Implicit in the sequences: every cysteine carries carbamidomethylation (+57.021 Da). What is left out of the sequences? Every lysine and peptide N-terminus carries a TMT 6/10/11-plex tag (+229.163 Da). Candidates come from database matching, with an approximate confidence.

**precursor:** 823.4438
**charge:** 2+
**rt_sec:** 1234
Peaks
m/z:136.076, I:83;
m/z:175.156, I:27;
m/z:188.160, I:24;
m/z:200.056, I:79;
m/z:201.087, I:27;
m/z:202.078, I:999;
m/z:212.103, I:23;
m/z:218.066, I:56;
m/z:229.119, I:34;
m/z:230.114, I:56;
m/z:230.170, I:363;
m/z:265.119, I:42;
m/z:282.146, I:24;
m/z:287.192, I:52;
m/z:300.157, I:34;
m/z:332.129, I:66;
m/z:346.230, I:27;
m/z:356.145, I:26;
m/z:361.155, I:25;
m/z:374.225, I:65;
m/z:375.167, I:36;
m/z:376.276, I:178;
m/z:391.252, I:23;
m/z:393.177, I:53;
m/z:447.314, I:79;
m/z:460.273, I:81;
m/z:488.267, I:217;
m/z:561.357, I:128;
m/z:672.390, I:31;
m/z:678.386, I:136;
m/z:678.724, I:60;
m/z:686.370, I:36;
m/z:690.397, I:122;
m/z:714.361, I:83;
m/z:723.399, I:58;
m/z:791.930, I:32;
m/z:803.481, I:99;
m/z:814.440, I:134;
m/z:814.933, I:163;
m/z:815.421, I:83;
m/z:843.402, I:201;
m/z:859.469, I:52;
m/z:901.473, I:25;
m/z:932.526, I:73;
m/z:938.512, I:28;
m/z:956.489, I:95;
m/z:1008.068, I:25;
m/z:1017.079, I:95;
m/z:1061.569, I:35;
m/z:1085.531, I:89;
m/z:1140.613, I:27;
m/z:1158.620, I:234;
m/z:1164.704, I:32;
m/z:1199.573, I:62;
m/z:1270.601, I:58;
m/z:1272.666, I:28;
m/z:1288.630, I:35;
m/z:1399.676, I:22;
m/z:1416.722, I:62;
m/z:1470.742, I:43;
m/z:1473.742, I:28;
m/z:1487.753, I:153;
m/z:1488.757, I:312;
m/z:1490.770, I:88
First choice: GSNPEEIENAK
How sure: near certain, 99%
Chemical formula: C64[13C]8H118N16[15N]2O25 | Theoretical neutral mass: 1644.8725 Da | Error: +0.4 ppm | Explained intensity: 48% | From protein: Polysaccharide deacetylase (EU348_09115, A0A411DM22) | Location: 80-90 | Precursor neutral mass: 1644.873 Da
Interpreted peaks: 230.170 whole tag, 1158.620 y8, 488.267 b3, 843.402 b6, 376.276 y1, 814.933 precursor-NH3++, 814.440 precursor-H2O++, 561.357 y3, 690.397 y4, 803.481 y5, 956.489 b7, 1085.531 b8, 714.361 b5, 460.273 a3, 447.314 y2, 932.526 y6, 374.225 b2, 1199.573 b9, 1270.601 b10, 287.192 b1, 686.370 a5, 1061.569 y7, 672.390 y4-H2O, 1272.666 y9, 1140.613 y8-H2O, 346.230 a2, 356.145 int PEE, 212.103 int NP

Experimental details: Organism: Chryseobacterium sp. P567. Proteolysis: trypsin. Spectra from Orbitrap Exploris 480, fragmentation method HCD.